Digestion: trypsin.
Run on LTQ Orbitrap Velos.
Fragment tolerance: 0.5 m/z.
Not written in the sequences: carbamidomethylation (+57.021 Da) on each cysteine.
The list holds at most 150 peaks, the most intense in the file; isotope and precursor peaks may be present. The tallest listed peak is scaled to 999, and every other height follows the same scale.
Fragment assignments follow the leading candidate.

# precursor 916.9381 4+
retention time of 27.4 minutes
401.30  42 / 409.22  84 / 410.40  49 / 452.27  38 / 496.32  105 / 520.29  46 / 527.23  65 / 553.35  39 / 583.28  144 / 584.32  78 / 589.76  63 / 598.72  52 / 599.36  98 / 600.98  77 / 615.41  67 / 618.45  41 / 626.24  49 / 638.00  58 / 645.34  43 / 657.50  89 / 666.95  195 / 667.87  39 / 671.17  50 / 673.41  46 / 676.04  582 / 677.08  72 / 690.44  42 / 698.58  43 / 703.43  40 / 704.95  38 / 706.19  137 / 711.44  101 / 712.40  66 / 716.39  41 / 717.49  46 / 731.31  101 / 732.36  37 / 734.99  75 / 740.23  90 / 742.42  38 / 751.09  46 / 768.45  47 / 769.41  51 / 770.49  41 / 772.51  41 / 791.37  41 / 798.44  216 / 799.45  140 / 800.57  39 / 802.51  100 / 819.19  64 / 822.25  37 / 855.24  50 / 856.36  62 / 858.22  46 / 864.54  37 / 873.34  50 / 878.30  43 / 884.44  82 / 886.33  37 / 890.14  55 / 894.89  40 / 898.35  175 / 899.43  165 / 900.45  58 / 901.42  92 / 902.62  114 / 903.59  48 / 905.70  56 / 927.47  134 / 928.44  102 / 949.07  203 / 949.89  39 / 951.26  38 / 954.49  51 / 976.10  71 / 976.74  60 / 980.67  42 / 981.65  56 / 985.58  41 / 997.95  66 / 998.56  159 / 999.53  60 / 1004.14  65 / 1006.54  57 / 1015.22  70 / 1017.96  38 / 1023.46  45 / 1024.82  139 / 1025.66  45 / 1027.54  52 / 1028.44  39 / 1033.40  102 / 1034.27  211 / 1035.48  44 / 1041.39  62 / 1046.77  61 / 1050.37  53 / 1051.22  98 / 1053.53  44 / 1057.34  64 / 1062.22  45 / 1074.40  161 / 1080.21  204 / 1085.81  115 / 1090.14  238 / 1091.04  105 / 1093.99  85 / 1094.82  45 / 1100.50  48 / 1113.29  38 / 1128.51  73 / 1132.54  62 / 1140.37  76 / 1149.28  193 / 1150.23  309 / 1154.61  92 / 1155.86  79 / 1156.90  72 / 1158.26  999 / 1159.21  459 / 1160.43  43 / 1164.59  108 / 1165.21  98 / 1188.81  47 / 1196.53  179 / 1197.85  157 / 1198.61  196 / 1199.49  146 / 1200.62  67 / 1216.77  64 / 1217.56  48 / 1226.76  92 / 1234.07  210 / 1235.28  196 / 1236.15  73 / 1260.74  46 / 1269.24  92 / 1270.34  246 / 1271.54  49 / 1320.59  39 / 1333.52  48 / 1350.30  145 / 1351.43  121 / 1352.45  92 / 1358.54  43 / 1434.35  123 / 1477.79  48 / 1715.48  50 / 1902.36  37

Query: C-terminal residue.
Arginine, R.

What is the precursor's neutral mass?
In daltons, 3663.723, from (m/z − 1.00728) × 4.

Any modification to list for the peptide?
None.

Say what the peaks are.
y3 +PHR = 409.22, y4 +S = 496.32, y5 +S = 583.28, y6 +Q = 711.44, y7 +S = 798.44, y8 +E = 927.47, y9 +A = 998.56, y11 +PT = 1196.53, y13++ +PG = 676.04, y19++ = 976.10, y20++ +D = 1033.40, y21++ +L = 1090.14, y22++ +E = 1154.61, y24++ +AS = 1234.07, y25++ +A = 1269.24, b5 = 527.23, b9 = 1027.54, b10 +T = 1128.51, b21++ = 1093.99, b22++ +Q = 1158.26, b28++ = 1434.35, b29++ +S = 1477.79, y18-H2O++ = 902.62, b22-H2O++ = 1149.28, y7 isotope = 799.45, y8 isotope = 928.44, y9 isotope = 999.53, b9 isotope = 1028.44

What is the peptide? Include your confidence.
#1 AKEVVENEQTAASELDEGKASQPGPTAESQSSPHR, probability 0.99

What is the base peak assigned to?
The peak at m/z 1158.26 comes from b22++, that is, the first 22 residues (AKEVVENEQTAASELDEGKASQ), charge 2+.

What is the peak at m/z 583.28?
The m/z 583.28 peak is y5, meaning the last 5 residues (SSPHR), charge 1+.

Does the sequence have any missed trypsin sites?
Cleavage was missed after K2 and K19, for a total of 2.

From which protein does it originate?
Erythrocyte membrane protein band 4.1-like 2 (Epb41l2, A0A0G2K162), residues 27 to 61.